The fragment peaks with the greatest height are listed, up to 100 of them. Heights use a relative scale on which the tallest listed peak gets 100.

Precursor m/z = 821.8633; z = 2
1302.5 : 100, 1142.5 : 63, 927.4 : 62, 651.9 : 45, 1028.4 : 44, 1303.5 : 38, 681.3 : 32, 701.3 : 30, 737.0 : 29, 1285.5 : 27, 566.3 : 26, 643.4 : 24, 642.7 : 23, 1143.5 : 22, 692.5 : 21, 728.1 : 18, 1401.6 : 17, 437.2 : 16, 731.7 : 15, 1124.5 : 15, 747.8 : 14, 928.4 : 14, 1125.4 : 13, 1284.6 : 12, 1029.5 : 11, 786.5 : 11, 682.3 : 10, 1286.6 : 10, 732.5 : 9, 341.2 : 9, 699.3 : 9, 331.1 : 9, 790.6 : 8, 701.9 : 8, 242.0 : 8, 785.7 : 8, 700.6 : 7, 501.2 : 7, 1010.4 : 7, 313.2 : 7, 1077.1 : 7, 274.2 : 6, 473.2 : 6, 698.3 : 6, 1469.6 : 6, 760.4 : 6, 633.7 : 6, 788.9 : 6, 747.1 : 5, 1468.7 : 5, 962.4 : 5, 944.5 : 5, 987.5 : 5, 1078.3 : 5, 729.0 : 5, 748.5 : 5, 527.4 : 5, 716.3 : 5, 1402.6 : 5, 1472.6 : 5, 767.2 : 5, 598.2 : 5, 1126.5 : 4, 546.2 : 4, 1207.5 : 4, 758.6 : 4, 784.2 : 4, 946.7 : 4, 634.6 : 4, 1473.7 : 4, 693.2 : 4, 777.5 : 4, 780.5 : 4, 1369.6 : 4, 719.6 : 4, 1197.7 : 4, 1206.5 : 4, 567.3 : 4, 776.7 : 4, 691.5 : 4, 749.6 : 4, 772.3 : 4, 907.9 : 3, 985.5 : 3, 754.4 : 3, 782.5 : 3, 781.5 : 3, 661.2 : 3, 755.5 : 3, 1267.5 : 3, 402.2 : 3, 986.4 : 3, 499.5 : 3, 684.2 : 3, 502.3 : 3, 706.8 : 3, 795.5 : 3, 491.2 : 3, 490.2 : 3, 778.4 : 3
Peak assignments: 274.2 (y2 +VR) | 437.2 (y3 +Y) | 566.3 (y4 +E) | 681.3 (y5 +D) | 927.4 (y7 +DM) | 1028.4 (y8 +T) | 1142.5 (y9 +N) | 1302.5 (y10 +C[Carbamidomethyl]) | 651.9 (y10++) | 1401.6 (y11 +V) | 701.3 (y11++) | 1472.6 (y12 +A) | 737.0 (y12++) | 341.2 (b4) | 501.2 (b5 +C[Carbamidomethyl]) | 716.3 (b7 +NT) | 962.4 (b9 +DM) | 1206.5 (b11 +DE) | 1369.6 (b12 +Y) | 1468.7 (b13 +V) | 1010.4 (y8-H2O) | 1124.5 (y9-H2O) | 1284.6 (y10-H2O) | 1285.5 (y10-NH3) | 692.5 (y11-H2O++) | 598.2 (b6-NH3) | 698.3 (b7-H2O) | 699.3 (b7-NH3) | 944.5 (b9-H2O) | 313.2 (a4) | 473.2 (a5) | 502.3 (b5 isotope) | 567.3 (y4 isotope) | 682.3 (y5 isotope) | 928.4 (y7 isotope) | 1029.5 (y8 isotope) | 1143.5 (y9 isotope) | 1286.6 (y10-NH3 isotope) | 1303.5 (y10 isotope) | 1402.6 (y11 isotope) | 1469.6 (b13 isotope) | 1473.7 (y12 isotope)
Best candidate: GIAVC[Carbamidomethyl]NTDMDEYVR
Est. probability: 99%
Molecular formula: C67H107N19O25S2; Calculated mass: 1641.7127 Da; Bond coverage: 11 of 13; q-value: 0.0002; Stretches of unproven order: G1-I2, D8-M9

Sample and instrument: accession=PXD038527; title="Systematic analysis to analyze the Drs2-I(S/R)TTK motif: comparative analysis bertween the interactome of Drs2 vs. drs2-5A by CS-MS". Source species: Saccharomyces cerevisiae. The sample: material: cells; treatment: DSSO crosslinking 2.5 mM; extract: GFP-Trap pull-down. Proteins were cut into peptides with trypsin. Fragmentation by CID; spectra measured on LTQ Orbitrap Velos. Fragments were measured at unit resolution, so match them within 0.5 m/z.